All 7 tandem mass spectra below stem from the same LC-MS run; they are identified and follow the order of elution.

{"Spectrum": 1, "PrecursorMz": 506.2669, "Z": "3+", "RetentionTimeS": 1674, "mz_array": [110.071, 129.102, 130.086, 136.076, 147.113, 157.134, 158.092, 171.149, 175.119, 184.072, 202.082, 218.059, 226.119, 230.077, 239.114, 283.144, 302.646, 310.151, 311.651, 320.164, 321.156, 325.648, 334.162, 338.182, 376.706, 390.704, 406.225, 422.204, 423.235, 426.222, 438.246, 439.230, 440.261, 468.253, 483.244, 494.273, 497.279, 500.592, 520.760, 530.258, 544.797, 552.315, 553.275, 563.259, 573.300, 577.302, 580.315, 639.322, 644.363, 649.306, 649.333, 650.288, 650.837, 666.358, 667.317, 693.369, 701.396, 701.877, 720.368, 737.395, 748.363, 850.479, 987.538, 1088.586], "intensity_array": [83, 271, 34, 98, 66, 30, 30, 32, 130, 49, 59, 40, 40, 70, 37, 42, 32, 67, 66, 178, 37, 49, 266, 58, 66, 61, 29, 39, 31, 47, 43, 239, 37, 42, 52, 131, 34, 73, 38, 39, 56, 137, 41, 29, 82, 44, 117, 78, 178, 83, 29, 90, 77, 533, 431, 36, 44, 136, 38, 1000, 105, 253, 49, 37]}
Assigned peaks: y1 (175.119) | y2 (338.182) | y3 (439.230) | y4 (552.315) | y5 (666.358) | y6 (737.395) | y7 (850.479) | y8 (987.538) | y8^2+ (494.273) | y9 (1088.586) | y9^2+ (544.797) | y10^2+ (580.315) | y11^2+ (644.363) | y12^2+ (701.877) | y12^3+ (468.253) | b2 (230.077) | b5 (530.258) | b6 (667.317) | b6^2+ (334.162) | b7^2+ (390.704) | b8^2+ (426.222) | b9^2+ (483.244) | y1-NH3 (158.092) | y2-NH3 (321.156) | y3-NH3 (422.204) | y5-NH3 (649.333) | y6-NH3 (720.368) | y12-NH3^2+ (693.369) | b6-H2O (649.306) | b6-NH3 (650.288) | b6-NH3^2+ (325.648) | a2 (202.082) | a6 (639.322) | parent-NH3^3+ (500.592) | int. TH (239.114) | int. ATH (310.151) | int. ATHI (423.235) | int. KATH (438.246) | imm(H) (110.071) | imm(Y) (136.076)
Proposed peptides:
* NDKATHIANITYR (confidence 99%)
Mods: none; Calculated monoisotopic mass: 1515.7794 Da; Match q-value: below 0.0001; Organism: Sulfurospirillum multivorans

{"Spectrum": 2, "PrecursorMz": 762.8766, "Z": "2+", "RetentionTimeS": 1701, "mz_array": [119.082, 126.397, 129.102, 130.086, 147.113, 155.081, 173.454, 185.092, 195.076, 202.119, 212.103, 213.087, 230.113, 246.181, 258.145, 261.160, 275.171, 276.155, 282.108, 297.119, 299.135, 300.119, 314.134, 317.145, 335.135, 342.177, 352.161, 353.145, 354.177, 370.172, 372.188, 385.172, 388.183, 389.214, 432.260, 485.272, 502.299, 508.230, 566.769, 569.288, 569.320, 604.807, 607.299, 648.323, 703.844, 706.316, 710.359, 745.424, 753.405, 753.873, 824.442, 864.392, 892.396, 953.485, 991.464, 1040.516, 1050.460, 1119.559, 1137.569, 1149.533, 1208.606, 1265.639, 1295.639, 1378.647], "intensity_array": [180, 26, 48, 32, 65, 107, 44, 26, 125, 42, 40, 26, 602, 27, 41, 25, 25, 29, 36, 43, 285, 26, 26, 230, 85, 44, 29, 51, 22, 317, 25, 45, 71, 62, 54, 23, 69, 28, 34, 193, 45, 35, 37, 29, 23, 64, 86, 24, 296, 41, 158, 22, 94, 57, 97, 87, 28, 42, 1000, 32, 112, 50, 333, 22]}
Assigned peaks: y1 (147.113) | y2 (246.181) | y3 (432.260) | y4 (569.320) | y6 (753.405) | y7 (824.442) | y8 (953.485) | y9 (1040.516) | y10 (1137.569) | y10^2+ (569.288) | y11 (1208.606) | y11^2+ (604.807) | y12 (1295.639) | y12^2+ (648.323) | b2 (230.113) | b3 (317.145) | b4 (388.183) | b13 (1378.647) | y1-H2O (129.102) | y1-NH3 (130.086) | y10-H2O (1119.559) | y13-NH3^2+ (703.844) | b2-H2O (212.103) | b2-NH3 (213.087) | b3-H2O (299.135) | b3-NH3 (300.119) | b4-H2O (370.172) | a2 (202.119) | parent-H2O^2+ (753.873) | int. PS (185.092) | int. PSE (314.134) | int. APSE (385.172) | int. PSHW (508.230) | int. PSHWV (607.299)
Proposed peptides:
* TQSAPSEAPSHWVK (confidence 99%)
Mods: none; Calculated monoisotopic mass: 1523.7369 Da; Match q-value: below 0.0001

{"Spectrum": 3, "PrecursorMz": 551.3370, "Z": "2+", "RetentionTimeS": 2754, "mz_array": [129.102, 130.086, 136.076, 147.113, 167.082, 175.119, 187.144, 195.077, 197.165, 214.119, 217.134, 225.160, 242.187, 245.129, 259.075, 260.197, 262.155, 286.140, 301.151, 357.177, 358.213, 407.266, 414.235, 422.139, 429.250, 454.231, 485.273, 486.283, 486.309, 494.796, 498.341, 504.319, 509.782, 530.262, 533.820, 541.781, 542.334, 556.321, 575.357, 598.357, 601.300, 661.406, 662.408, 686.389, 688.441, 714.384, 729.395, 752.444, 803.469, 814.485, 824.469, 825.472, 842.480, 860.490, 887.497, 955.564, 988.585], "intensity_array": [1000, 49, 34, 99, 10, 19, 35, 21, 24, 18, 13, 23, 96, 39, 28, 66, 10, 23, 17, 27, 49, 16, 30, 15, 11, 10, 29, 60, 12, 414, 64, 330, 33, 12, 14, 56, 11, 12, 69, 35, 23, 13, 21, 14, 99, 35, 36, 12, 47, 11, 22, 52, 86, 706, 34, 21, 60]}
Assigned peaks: y1 (147.113) | y2 (260.197) | y3 (407.266) | y4 (504.319) | y5 (575.357) | y6 (688.441) | y7 (803.469) | y8 (860.490) | y9 (988.585) | y9^2+ (494.796) | b2 (242.187) | b4 (414.235) | b6 (598.357) | b8 (842.480) | b9 (955.564) | y1-H2O (129.102) | y1-NH3 (130.086) | y4-H2O (486.309) | y9-NH3^2+ (486.283) | b2-NH3 (225.160) | b8-H2O (824.469) | a8 (814.485) | parent-H2O^2+ (542.334) | int. PF-CO (217.134) | int. PF (245.129) | int. GDL (286.140) | int. KGD (301.151) | int. GDLA (357.177) | int. PFL (358.213) | int. LAPF (429.250)
Proposed peptides:
* IKGDLAPFLK (confidence 99%)
Mods: none; Calculated monoisotopic mass: 1100.6594 Da; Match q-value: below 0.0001; Organism: Sulfurospirillum multivorans

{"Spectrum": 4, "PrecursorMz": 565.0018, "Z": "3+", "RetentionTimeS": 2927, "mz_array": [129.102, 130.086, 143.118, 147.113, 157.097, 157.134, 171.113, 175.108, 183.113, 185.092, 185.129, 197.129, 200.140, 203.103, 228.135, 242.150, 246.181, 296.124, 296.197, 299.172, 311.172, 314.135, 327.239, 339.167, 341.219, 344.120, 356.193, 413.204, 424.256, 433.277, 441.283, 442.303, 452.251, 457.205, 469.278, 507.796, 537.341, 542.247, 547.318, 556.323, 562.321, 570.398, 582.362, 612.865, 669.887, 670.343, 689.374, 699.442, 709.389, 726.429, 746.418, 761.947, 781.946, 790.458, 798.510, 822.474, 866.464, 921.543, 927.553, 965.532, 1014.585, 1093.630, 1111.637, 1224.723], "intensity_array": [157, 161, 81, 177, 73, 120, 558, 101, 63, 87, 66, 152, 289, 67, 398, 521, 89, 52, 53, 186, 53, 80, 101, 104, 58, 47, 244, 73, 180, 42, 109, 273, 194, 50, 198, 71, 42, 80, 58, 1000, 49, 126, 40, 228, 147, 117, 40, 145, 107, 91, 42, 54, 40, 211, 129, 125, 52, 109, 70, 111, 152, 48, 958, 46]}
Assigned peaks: y1 (147.113) | y2 (246.181) | y4 (442.303) | y5 (570.398) | y6 (699.442) | y7 (798.510) | y8 (927.553) | y9 (1014.585) | y9^2+ (507.796) | y10 (1111.637) | y10^2+ (556.323) | y11 (1224.723) | y11^2+ (612.865) | y12^2+ (669.887) | y13^2+ (726.429) | y14^2+ (761.947) | y15^2+ (790.458) | b2 (171.113) | b3 (242.150) | b5 (469.278) | b6 (582.362) | y1-H2O (129.102) | y1-NH3 (130.086) | y3-H2O (327.239) | y6-H2O^2+ (341.219) | y10-H2O (1093.630) | y10-H2O^2+ (547.318) | y15-NH3^2+ (781.946) | b5-NH3 (452.251) | a2 (143.118) | a5 (441.283) | int. PS-CO (157.097) | int. AL-CO (157.134) | int. PS (185.092) | int. AL (185.129) | int. PV (197.129) | int. LN-CO (200.140) | int. LN (228.135) | int. PSE-H2O (296.124) | int. PVV (296.197) | int. ALN (299.172) | int. PSE (314.135) | int. GALN (356.193) | int. PSEV (413.204) | int. PSEVE (542.247) | int. PSEVEK (670.343)
Proposed peptides:
* IGALNLPSEVEKPVVK (confidence 99%)
Mods: none; Calculated monoisotopic mass: 1691.9822 Da; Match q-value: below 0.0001; Organism: Sulfurospirillum multivorans

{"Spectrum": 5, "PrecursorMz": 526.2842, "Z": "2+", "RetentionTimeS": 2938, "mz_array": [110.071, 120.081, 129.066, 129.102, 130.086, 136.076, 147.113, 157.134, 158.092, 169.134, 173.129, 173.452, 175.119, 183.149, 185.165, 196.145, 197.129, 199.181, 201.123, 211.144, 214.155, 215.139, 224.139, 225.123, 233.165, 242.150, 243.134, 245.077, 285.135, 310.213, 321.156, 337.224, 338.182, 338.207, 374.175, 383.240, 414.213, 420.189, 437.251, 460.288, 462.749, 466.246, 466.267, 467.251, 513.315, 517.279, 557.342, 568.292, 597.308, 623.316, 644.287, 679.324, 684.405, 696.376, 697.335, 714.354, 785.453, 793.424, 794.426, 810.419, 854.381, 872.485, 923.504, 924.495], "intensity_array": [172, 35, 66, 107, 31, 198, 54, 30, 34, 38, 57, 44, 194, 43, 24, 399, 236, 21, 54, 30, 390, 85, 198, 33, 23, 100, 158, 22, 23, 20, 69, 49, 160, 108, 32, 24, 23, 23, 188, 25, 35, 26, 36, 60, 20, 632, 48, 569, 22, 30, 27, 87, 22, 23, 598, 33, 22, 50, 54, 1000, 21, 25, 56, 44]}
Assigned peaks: y1 (175.119) | y2 (338.182) | y3 (437.251) | y4 (568.292) | y5 (697.335) | y6 (810.419) | y7 (923.504) | b2 (242.150) | y1-NH3 (158.092) | y2-NH3 (321.156) | y5-H2O (679.324) | b2-H2O (224.139) | b2-NH3 (225.123) | b3-H2O (337.224) | b3-NH3 (338.207) | b4-H2O (466.267) | b4-NH3 (467.251) | b5-H2O (597.308) | b6-H2O (696.376) | a2 (214.155) | parent-H2O^2+ (517.279) | int. LE-CO (215.139) | int. LE (243.134) | int. LEM (374.175) | imm(Y) (136.076)
Proposed peptides:
* QILEMVYR (confidence 99%)
Mods: none; Calculated monoisotopic mass: 1050.5532 Da; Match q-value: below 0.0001; Organism: Sulfurospirillum multivorans
Another precursor seems to contribute: LSLFNESTTSLHVK, charge 3, m/z 525.95; its peaks: y1 (147.113) | b2 (201.123) | y3 (383.240) | y6 (684.405) | y7 (785.453) | y8 (872.485)

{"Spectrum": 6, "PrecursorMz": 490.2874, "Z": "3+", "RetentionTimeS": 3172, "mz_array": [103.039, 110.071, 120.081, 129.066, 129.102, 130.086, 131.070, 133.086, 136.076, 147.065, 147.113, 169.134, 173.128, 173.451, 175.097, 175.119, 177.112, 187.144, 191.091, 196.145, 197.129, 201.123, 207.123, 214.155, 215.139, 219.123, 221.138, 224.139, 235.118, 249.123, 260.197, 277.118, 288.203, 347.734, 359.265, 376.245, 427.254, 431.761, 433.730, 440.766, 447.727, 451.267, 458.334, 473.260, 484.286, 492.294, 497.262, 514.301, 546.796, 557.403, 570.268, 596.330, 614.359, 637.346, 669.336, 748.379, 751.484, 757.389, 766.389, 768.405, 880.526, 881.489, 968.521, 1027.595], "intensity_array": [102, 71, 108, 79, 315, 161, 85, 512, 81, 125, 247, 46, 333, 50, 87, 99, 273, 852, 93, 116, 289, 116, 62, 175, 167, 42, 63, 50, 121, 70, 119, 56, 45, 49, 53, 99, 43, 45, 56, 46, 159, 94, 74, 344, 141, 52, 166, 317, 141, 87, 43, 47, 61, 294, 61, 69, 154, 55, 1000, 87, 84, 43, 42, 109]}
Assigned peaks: y1 (147.113) | y2 (260.197) | y3 (359.265) | y4 (458.334) | y5 (557.403) | y6^2+ (347.734) | y7 (751.484) | y7^2+ (376.245) | y8 (880.526) | y8^2+ (440.766) | y9 (1027.595) | y9^2+ (514.301) | y11^2+ (614.359) | y1-H2O (129.102) | y1-NH3 (130.086) | y8-H2O^2+ (431.761) | b2-H2O (224.139) | b7-H2O (757.389) | b8-H2O^2+ (447.727) | b9-H2O^2+ (497.262) | b10-H2O^2+ (546.796) | b11-H2O^2+ (596.330) | a2 (214.155) | parent-H2O^3+ (484.286) | imm(H) (110.071) | imm(F) (120.081)
Proposed peptides:
* QISIFEGHVVVIK (confidence 99%)
Mods: none; Calculated monoisotopic mass: 1467.8449 Da; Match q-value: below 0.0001; Organism: Sulfurospirillum multivorans

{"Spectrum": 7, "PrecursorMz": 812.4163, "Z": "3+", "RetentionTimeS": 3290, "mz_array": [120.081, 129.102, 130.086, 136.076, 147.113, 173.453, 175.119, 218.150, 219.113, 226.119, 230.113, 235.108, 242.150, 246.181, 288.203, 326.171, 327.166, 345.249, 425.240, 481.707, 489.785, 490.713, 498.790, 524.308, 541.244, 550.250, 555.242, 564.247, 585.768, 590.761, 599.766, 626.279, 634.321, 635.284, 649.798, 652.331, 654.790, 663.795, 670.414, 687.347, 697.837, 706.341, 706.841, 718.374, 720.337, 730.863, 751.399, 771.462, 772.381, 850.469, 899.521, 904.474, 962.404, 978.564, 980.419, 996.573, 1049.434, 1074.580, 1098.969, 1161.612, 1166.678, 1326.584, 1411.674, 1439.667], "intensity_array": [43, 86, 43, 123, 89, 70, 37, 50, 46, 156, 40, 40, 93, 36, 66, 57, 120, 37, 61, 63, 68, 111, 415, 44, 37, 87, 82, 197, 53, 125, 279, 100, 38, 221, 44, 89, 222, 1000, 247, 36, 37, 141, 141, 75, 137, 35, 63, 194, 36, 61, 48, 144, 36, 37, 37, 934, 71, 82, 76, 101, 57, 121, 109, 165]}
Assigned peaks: y1 (147.113) | y2 (246.181) | y3 (345.249) | y6 (670.414) | y7 (771.462) | y8 (899.521) | y9 (996.573) | y9^2+ (498.790) | y11 (1166.678) | b8 (980.419) | b8^2+ (490.713) | b9^2+ (564.247) | b10^2+ (599.766) | b11^2+ (635.284) | b12 (1326.584) | b12^2+ (663.795) | b13 (1439.667) | b13^2+ (720.337) | y1-H2O (129.102) | y1-NH3 (130.086) | y9-H2O (978.564) | y9-H2O^2+ (489.785) | b8-H2O (962.404) | b8-H2O^2+ (481.707) | b9-H2O^2+ (555.242) | b10-H2O^2+ (590.761) | b11-H2O^2+ (626.279) | b12-H2O^2+ (654.790) | a13 (1411.674) | int. FA (219.113) | int. PQ (226.119) | int. QT (230.113) | int. AGI (242.150) | int. PLD (326.171) | int. PQT (327.166) | int. PLDV (425.240) | int. PLDVV (524.308) | int. PQTPLD (652.331) | imm(F) (120.081)
Proposed peptides:
* EGNEHRQEFAAGIPQTPLDVVK (confidence 99%)
Mods: none; Calculated monoisotopic mass: 2434.2241 Da; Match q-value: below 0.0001; Organism: Sulfurospirillum multivorans

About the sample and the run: Species in the dataset: Sulfurospirillum multivorans and Sulfurospirillum cavolei NBRC 109482. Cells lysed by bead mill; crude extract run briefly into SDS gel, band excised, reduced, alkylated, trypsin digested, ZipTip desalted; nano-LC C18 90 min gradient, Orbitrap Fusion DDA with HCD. Sample conditions: material: cells; extract: crude extract, short SDS gel cleanup. Protease for the digest: trypsin. Tandem mass spectra were obtained on Orbitrap Fusion by means of HCD fragmentation.